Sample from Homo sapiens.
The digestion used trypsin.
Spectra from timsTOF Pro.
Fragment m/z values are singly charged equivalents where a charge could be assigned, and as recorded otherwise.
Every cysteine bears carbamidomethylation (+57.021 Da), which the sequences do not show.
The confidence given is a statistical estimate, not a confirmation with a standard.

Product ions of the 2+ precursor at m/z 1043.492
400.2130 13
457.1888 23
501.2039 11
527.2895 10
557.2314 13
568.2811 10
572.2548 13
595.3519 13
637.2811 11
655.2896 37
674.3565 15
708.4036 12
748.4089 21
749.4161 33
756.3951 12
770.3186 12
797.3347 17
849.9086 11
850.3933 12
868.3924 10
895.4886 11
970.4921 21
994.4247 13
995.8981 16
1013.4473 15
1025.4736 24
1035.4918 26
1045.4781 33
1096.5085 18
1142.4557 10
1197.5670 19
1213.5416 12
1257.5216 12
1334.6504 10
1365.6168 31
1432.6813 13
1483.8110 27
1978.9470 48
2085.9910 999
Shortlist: {"AVSMHEVNTEVTENDPVSK": "low"}
Precursor neutral mass: 2084.969 Da
Peak labels:
y5-H2O	527.2895
b6-H2O	637.2811
b6	655.2896
b8-H2O	850.3933
b8	868.3924
y9-H2O	970.4921
b11	1197.5670